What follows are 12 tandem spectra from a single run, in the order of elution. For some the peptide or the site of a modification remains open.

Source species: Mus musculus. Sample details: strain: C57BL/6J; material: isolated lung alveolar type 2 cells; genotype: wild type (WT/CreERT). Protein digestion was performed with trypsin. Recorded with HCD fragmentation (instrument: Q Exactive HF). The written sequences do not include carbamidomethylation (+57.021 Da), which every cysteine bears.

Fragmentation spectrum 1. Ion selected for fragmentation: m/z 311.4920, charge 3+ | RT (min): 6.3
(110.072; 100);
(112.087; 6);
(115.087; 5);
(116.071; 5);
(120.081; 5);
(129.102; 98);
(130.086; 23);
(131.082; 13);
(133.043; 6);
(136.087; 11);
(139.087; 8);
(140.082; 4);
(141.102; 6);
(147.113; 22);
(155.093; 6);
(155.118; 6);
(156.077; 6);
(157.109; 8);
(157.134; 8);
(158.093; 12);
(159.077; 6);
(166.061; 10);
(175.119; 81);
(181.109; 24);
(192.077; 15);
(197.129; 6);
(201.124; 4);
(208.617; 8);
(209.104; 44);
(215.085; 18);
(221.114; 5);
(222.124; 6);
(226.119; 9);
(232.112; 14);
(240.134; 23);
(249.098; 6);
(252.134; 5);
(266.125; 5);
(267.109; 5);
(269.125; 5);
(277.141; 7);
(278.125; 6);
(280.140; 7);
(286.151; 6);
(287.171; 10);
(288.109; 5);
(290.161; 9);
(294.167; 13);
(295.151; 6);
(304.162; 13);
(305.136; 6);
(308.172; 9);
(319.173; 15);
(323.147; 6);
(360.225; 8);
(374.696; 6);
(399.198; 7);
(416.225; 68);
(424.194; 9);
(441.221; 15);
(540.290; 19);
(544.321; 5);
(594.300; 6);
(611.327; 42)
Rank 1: CVEKPGSR
P(correct): 98%
Next best: none close
Molecular formula: C37H65N13O13S
Source protein: Mitochondrial import inner membrane translocase subunit Tim8 B (Timm8b, P62077)
Neutral mass: 931.454 Da
Peak labels:
| m/z | ion |
|---|---|
| 112.09 | R-NH3 immonium |
| 133.04 | a1 |
| 157.11 | y1-H2O |
| 158.09 | y1-NH3 |
| 175.12 | y1 |
| 208.62 | y4++ |
| 232.11 | a2 |
| 319.17 | y3 |
| 399.20 | y4-NH3 |
| 416.23 | y4 |
| 544.32 | y5 |

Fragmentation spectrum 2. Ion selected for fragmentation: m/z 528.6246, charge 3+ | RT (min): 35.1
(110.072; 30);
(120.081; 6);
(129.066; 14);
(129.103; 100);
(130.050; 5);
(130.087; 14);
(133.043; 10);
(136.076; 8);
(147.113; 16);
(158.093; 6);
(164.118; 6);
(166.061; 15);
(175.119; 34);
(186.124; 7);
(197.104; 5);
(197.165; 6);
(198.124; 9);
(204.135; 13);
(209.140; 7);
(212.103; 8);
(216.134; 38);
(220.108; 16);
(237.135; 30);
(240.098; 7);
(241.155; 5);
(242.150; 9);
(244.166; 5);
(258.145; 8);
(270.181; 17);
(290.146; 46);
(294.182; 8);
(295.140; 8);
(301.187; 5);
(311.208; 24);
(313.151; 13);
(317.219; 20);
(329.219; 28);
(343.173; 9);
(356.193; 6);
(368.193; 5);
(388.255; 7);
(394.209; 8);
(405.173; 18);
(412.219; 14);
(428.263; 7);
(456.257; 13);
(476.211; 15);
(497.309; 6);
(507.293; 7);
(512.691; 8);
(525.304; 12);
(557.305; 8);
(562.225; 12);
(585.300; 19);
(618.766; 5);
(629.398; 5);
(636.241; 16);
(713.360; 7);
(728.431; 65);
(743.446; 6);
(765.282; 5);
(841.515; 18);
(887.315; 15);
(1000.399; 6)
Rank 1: GRELEQQNLQLQK
P(correct): 90%
Next best: none close
Molecular formula: C66H114N22O23
Source protein: Cingulin (Cgn, P59242)
Neutral mass: 1582.852 Da
Peak labels:
| m/z | ion |
|---|---|
| 129.10 | y1-H2O |
| 130.09 | y1-NH3 |
| 147.11 | y1 |
| 197.10 | b2-NH3 |
| 258.15 | y2-NH3 |
| 343.17 | b3 |
| 388.26 | y3 |
| 428.26 | a4 |
| 456.26 | b4 |
| 557.31 | a5 |
| 585.30 | b5 |
| 629.40 | y5 |
| 713.36 | b6 |
| 743.45 | y6 |
Probable second peptide in the scan: VHKECCHGDLLECADDR, 4+, precursor 529.23. Ions: y1 175.12, b2 237.14, y2 290.15, y3 405.17, y4 476.21, y5 636.24, y6 765.28

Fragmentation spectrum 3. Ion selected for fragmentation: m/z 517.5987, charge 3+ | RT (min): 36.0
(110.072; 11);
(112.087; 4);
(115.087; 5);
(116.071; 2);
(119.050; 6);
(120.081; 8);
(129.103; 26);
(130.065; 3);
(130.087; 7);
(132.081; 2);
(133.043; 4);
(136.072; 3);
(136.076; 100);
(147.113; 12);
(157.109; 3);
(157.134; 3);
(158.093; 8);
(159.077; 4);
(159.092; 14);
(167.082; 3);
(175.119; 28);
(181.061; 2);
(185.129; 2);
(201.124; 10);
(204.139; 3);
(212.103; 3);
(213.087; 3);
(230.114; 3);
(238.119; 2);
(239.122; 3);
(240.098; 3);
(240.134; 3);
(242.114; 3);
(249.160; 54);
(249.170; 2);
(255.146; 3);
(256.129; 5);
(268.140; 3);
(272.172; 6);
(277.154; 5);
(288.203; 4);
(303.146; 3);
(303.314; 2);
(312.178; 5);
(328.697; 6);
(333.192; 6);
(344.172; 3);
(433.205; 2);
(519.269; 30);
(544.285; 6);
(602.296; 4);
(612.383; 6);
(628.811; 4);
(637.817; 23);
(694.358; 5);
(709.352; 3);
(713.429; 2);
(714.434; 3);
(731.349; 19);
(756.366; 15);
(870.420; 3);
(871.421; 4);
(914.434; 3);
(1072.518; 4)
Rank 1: YIASTQRPDGTWR
P(correct): 99%
Next best: none close
Molecular formula: C68H103N21O21
Source protein: Partner of Y14 and mago (Pym1, Q8CHP5)
Neutral mass: 1549.774 Da
Peak labels:
| m/z | ion |
|---|---|
| 112.09 | R-NH3 immonium |
| 136.08 | Y immonium |
| 157.11 | y1-H2O |
| 157.13 | internal-IA-CO |
| 158.09 | y1-NH3 |
| 159.08 | internal-AS |
| 159.09 | W immonium |
| 175.12 | y1 |
| 185.13 | internal-IA |
| 212.10 | internal-TQ-H2O |
| 213.09 | internal-PD |
| 230.11 | internal-TQ |
| 249.16 | a2 |
| 277.15 | b2 |
| 344.17 | y2-NH3 |
| 519.27 | y4 |
| 602.30 | y10++ |
| 628.81 | y11-H2O++ |
| 637.82 | y11++ |
| 694.36 | y12++ |
| 731.35 | y6 |
| 870.42 | y7-NH3 |
| 1072.52 | b10-NH3 |

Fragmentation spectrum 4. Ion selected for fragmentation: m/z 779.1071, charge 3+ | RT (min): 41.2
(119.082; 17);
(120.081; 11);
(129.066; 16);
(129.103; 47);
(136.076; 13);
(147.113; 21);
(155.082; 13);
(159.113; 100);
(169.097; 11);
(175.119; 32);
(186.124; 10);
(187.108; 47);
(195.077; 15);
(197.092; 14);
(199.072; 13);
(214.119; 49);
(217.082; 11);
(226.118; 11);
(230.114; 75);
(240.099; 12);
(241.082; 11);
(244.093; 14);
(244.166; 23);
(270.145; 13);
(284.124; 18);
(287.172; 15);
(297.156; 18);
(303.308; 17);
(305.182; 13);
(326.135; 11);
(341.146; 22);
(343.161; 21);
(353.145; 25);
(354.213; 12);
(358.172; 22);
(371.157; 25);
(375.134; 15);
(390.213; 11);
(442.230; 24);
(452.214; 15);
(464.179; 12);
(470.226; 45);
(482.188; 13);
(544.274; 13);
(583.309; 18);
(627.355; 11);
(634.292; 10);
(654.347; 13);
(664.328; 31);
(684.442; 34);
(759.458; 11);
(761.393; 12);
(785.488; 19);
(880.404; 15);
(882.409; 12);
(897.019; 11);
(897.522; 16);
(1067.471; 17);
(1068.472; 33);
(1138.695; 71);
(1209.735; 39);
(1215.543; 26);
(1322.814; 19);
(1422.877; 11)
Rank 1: SVTQQPGSEVIAPQKTPAQLKK
P(correct): 90%
Next best: none close
Molecular formula: C102H175N29O33
Source protein: Valine--tRNA ligase (Vars1, Q9Z1Q9)
Neutral mass: 2334.299 Da
Peak labels:
| m/z | ion |
|---|---|
| 129.10 | y1-H2O |
| 147.11 | y1 |
| 159.11 | a2 |
| 169.10 | b2-H2O |
| 187.11 | b2 |
| 270.15 | b3-H2O |
| 297.16 | internal-APQ |
| 354.21 | internal-PQK |
| 358.17 | internal-TQQ |
| 371.16 | internal-PGSE |
| 470.23 | internal-PGSEV |
| 544.27 | b5 |
| 583.31 | internal-PGSEVI |
| 684.44 | y6 |
| 785.49 | y7 |
| 1138.70 | y10 |
| 1209.74 | y11 |
| 1322.81 | y12 |

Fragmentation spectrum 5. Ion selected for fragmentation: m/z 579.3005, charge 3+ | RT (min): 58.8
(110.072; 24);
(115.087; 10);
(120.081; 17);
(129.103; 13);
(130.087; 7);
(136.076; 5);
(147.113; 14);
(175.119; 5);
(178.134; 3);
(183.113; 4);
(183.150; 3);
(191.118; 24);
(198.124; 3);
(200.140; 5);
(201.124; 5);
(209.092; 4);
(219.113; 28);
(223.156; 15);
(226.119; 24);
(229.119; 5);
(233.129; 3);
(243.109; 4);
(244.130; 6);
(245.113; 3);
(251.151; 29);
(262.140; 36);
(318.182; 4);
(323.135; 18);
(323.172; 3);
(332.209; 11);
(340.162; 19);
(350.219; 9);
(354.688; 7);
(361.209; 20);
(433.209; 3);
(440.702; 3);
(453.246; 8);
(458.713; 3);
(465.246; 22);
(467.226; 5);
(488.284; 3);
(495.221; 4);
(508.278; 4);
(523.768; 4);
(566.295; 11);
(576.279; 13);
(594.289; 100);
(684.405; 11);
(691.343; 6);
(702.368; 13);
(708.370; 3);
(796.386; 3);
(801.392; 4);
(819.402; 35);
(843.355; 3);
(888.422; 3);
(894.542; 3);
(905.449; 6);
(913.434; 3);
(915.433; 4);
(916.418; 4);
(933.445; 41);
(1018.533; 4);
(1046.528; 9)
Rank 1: KDAATYWPLNWRSK
P(correct): 70%
Next best: something else (30%)
Neutral mass: 1734.880 Da
Peak labels:
| m/z | ion |
|---|---|
| 129.10 | y1-H2O |
| 130.09 | y1-NH3 |
| 136.08 | Y immonium |
| 147.11 | y1 |
| 226.12 | b2-H2O |
| 244.13 | b2 |
| 458.71 | b8-NH3++ |
| 467.23 | b8++ |
| 523.77 | b9++ |
| 702.37 | y11-H2O++ |
| 905.45 | a8 |
| 915.43 | b8-H2O |
| 916.42 | b8-NH3 |
| 933.45 | b8 |
| 1018.53 | a9 |
| 1046.53 | b9 |

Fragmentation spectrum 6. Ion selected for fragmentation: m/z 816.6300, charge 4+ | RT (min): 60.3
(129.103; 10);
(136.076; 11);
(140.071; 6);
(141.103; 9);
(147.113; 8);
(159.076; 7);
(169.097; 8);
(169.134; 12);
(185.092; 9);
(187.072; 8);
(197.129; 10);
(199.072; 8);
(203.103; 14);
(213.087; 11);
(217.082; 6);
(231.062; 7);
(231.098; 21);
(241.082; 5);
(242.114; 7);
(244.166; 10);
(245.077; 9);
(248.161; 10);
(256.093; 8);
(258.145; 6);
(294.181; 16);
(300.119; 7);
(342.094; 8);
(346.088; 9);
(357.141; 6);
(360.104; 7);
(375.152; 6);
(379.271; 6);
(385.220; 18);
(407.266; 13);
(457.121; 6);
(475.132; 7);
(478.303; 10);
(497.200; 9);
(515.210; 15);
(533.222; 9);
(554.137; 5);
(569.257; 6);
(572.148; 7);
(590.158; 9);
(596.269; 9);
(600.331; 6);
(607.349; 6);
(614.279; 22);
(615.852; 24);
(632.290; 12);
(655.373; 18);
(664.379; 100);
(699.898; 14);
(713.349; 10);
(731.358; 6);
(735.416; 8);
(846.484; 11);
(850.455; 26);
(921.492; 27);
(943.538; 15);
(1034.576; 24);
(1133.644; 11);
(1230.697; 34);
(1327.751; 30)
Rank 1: GSETSAVVTEEDDDDEDAAPPVIAPRPDHTK
P(correct): 99%
Next best: none close
Molecular formula: C135H211N37O57
Source protein: Serine/threonine-protein kinase PAK 2 (Pak2, Q8CIN4)
Neutral mass: 3262.491 Da
Peak labels:
| m/z | ion |
|---|---|
| 129.10 | y1-H2O |
| 141.10 | internal-AP-CO |
| 147.11 | y1 |
| 159.08 | internal-SA |
| 169.10 | internal-AP |
| 169.13 | internal-PV-CO |
| 185.09 | internal-PD-CO |
| 187.07 | internal-DA |
| 197.13 | internal-PV |
| 199.07 | internal-SE-H2O |
| 203.10 | internal-ET-CO |
| 213.09 | internal-PD |
| 217.08 | internal-SE |
| 231.06 | internal-DD |
| 231.10 | internal-ET |
| 242.11 | y4-NH3++ |
| 245.08 | internal-ED |
| 248.16 | y2 |
| 256.09 | b3-H2O |
| 258.15 | internal-SAV |
| 294.18 | internal-PPV |
| 342.09 | internal-EDD-H2O |
| 346.09 | internal-DDD |
| 357.14 | b4-H2O |
| 360.10 | internal-EDD |
| 375.15 | b4 |
| 385.22 | y3 |
| 407.27 | internal-PPVI |
| 475.13 | internal-EDDD |
| 478.30 | internal-PPVIA |
| 515.21 | b6-H2O |
| 533.22 | b6 |
| 614.28 | b7-H2O |
| 615.85 | y11++ |
| 632.29 | b7 |
| 655.37 | y12-H2O++ |
| 664.38 | y12++ |
| 699.90 | y13++ |
| 713.35 | b8-H2O |
| 731.36 | b8 |
| 735.42 | y14++ |
| 850.46 | y7 |
| 921.49 | y8 |
| 1034.58 | y9 |
| 1133.64 | y10 |
| 1230.70 | y11 |
| 1327.75 | y12 |

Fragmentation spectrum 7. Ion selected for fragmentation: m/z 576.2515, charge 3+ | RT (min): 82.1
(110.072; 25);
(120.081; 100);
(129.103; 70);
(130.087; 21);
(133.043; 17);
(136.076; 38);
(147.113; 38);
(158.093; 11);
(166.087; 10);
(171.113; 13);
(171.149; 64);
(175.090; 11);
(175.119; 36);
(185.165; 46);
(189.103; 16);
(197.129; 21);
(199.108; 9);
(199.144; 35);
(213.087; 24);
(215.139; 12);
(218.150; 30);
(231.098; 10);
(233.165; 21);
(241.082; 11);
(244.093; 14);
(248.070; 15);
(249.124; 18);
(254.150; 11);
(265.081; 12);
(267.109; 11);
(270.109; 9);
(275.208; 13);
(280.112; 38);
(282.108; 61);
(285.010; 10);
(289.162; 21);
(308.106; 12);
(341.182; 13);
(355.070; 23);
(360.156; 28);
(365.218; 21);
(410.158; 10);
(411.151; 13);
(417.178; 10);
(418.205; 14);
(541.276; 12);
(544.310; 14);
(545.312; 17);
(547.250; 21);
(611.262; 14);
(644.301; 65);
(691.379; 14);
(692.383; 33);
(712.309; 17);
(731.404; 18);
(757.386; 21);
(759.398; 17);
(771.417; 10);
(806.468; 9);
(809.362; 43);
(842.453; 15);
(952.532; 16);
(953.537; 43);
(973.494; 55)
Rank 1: SCLEEGLEPTCFER
P(correct): 90%
Next best: none close
Molecular formula: C71H111N19O27S2
Source protein: Flavin-containing monooxygenase 3 (Fmo3, P97501)
Neutral mass: 1725.733 Da
Peak labels:
| m/z | ion |
|---|---|
| 120.08 | F immonium |
| 133.04 | C(cam) immonium |
| 158.09 | y1-NH3 |
| 175.12 | y1 |
| 248.07 | b2 |
| 611.26 | y4 |
| 712.31 | y5 |
| 809.36 | y6 |

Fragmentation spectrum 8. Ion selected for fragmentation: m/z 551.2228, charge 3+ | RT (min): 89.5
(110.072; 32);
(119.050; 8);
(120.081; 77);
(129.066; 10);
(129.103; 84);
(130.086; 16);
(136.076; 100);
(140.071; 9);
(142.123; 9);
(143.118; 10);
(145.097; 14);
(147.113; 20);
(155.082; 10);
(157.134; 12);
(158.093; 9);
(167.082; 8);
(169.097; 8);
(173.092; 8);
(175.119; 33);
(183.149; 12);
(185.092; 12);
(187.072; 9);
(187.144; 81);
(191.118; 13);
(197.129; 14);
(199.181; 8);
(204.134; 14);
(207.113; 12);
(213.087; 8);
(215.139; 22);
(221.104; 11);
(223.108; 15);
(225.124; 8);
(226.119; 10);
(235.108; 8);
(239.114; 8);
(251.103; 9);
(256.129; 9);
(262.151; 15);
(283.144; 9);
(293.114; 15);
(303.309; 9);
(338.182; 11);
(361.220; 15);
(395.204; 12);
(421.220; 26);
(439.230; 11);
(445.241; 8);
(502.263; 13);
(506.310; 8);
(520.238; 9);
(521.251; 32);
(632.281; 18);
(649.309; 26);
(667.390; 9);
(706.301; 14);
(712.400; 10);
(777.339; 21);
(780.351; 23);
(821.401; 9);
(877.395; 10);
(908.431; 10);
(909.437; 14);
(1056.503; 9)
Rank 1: ETSYEMMMQCVSR
P(correct): 90%
Next best: none close
Molecular formula: C65H106N18O24S4
Source protein: Mitochondrial carrier homolog 1 (Mtch1, Q791T5)
Neutral mass: 1650.647 Da
Peak labels:
| m/z | ion |
|---|---|
| 136.08 | Y immonium |
| 158.09 | y1-NH3 |
| 175.12 | y1 |
| 213.09 | b2-H2O |
| 262.15 | y2 |
| 361.22 | y3 |
| 521.25 | y4 |
| 632.28 | y5-NH3 |
| 649.31 | y5 |
| 780.35 | y6 |

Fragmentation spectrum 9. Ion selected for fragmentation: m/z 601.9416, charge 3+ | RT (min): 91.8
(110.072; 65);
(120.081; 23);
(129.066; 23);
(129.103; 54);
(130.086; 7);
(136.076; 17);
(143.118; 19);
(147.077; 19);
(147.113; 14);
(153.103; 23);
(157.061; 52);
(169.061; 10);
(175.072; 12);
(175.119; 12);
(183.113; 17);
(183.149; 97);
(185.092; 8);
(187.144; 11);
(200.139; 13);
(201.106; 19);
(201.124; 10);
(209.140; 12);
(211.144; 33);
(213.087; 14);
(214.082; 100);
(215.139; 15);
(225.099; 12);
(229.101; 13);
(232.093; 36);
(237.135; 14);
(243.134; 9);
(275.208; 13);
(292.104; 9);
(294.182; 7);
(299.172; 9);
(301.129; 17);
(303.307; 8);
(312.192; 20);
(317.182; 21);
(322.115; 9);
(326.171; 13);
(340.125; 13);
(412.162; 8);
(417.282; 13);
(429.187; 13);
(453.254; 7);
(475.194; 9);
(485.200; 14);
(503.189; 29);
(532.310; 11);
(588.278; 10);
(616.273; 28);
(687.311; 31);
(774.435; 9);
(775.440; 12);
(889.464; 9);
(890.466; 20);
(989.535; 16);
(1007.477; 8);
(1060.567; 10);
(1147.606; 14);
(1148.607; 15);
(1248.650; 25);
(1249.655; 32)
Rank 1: HSDYLAPMIQYHVDD
P(correct): 90%
Next best: none close
Molecular formula: C80H114N20O26S
Source protein: Ciliary microtubule associated protein 1B (Cimap1b, A0A5F8MPV5)
Neutral mass: 1802.803 Da
Peak labels:
| m/z | ion |
|---|---|
| 110.07 | H immonium |
| 136.08 | Y immonium |
| 225.10 | b2 |
| 322.12 | b3-H2O |
| 340.13 | b3 |
| 475.19 | a4 |
| 485.20 | y4 |
| 503.19 | b4 |
| 588.28 | a5 |
| 616.27 | b5 |
| 687.31 | b6 |

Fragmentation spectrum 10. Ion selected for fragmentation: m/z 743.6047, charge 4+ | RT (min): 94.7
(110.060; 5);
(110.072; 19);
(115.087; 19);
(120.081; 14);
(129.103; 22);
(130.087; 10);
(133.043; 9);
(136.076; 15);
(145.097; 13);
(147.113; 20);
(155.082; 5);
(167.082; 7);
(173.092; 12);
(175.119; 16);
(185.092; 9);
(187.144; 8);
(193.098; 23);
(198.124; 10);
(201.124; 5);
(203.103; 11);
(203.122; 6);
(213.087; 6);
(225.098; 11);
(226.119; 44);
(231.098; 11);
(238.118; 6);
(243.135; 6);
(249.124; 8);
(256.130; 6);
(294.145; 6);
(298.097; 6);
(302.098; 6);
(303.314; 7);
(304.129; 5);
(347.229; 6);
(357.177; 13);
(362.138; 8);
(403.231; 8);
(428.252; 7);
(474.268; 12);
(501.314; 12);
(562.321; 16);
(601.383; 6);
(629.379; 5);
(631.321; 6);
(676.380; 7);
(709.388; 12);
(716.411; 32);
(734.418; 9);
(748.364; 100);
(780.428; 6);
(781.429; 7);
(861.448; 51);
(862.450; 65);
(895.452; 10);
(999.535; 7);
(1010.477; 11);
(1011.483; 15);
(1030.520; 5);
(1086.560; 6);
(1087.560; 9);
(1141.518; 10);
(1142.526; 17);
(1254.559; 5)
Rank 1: ATTEMVLSHCPEDVELCHQFIAAGQK
P(correct): 60%
Next best: something else (40%)
Neutral mass: 2970.390 Da
Peak labels:
| m/z | ion |
|---|---|
| 110.07 | H immonium |
| 120.08 | F immonium |
| 129.10 | y1-H2O |
| 130.09 | y1-NH3 |
| 133.04 | C(cam) immonium |
| 145.10 | a2 |
| 147.11 | y1 |
| 155.08 | b2-H2O |
| 173.09 | b2 |
| 256.13 | b3-H2O |
| 403.23 | y4 |
| 474.27 | y5 |
| 734.42 | y7 |
| 999.54 | y9 |
Probable second peptide in the scan: IYRAEDIPQMDDAFSQTVK, 3+, precursor 743.03. Ions: y3 347.23, y5 562.32, y6 709.39, b6 748.36, y7 780.43, b7 861.45, y8 895.45, y9 1010.48, b9 1086.56, y10 1141.52

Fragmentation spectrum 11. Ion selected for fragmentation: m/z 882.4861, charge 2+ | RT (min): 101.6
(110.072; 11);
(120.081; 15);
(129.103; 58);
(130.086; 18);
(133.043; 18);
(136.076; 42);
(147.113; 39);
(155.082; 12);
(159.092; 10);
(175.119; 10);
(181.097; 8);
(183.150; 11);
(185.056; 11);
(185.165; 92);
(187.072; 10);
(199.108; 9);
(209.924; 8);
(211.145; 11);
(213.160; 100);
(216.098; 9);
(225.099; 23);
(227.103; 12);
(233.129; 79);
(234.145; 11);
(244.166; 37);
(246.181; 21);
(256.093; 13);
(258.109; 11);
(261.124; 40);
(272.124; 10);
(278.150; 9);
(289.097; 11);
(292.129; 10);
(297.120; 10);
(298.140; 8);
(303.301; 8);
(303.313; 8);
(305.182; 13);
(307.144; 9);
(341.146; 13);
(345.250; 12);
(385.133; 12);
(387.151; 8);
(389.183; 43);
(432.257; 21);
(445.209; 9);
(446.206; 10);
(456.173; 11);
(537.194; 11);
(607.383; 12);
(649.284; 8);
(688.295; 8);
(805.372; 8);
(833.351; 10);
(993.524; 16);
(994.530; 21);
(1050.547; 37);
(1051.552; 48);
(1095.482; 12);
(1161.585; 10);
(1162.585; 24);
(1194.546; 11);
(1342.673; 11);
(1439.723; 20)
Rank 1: VLIPYQGPSSDYVVVK
P(correct): 90%
Next best: none close
Molecular formula: C83H130N18O24
Source protein: Sortilin-related receptor (Sorl1, O88307)
Neutral mass: 1762.958 Da
Peak labels:
| m/z | ion |
|---|---|
| 129.10 | y1-H2O |
| 130.09 | y1-NH3 |
| 136.08 | Y immonium |
| 147.11 | y1 |
| 185.17 | a2 |
| 213.16 | b2 |
| 246.18 | y2 |
| 272.12 | internal-PSS |
| 345.25 | y3 |
| 387.15 | internal-PSSD |
| 389.18 | internal-PYQ |
| 446.21 | internal-PYQG |
| 607.38 | y5 |
| 649.28 | internal-PSSDYV |
| 993.52 | y9 |
| 1050.55 | y10 |
| 1051.55 | y10 13C |
| 1161.59 | y11-NH3 |

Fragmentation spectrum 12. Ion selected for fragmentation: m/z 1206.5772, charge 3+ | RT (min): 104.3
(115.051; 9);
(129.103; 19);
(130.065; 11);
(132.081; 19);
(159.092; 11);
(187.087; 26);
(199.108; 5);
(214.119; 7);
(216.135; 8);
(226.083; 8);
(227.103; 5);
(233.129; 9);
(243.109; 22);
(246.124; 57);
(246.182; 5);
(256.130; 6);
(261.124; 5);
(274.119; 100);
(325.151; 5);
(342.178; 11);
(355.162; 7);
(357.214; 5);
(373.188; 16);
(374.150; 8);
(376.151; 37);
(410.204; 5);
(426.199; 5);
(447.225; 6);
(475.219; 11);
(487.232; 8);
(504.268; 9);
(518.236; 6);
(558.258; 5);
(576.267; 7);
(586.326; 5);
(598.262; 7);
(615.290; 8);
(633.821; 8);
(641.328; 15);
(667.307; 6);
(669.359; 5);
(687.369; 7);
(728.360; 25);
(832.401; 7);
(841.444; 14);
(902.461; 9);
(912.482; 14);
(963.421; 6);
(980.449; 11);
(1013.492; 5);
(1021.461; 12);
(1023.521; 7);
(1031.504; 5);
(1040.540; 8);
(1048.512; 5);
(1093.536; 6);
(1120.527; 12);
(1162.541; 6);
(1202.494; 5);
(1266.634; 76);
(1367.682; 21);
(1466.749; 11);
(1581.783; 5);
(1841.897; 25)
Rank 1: SWVNQMESQTGEASKLPYDVTPEQALSHEEVK
P(correct): 99%
Next best: none close
Molecular formula: C156H241N41O56S
Source protein: Ras GTPase-activating-like protein IQGAP1 (Iqgap1, Q9JKF1)
Neutral mass: 3616.710 Da
Peak labels:
| m/z | ion |
|---|---|
| 129.10 | y1-H2O |
| 159.09 | W immonium |
| 199.11 | internal-TP |
| 214.12 | internal-VN |
| 216.14 | internal-SK |
| 227.10 | internal-PE |
| 233.13 | internal-PY-CO |
| 243.11 | internal-NQ |
| 246.12 | a2 |
| 246.18 | y2 |
| 261.12 | internal-PY |
| 274.12 | b2 |
| 342.18 | internal-VNQ |
| 355.16 | internal-PEQ |
| 357.21 | y3-H2O |
| 373.19 | b3 |
| 374.15 | internal-NQM |
| 376.15 | internal-PYD |
| 426.20 | internal-PEQA |
| 475.22 | internal-PYDV |
| 487.23 | b4 |
| 504.27 | y4 |
| 576.27 | internal-PYDVT |
| 598.26 | b5-NH3 |
| 615.29 | b5 |
| 633.82 | y11++ |
| 641.33 | y5 |
| 728.36 | y6 |
| 841.44 | y7 |
| 912.48 | y8 |
| 1023.52 | y9-NH3 |
| 1040.54 | y9 |
| 1266.63 | y11 |
| 1367.68 | y12 |
| 1466.75 | y13 |
| 1581.78 | y14 |
| 1841.90 | y16 |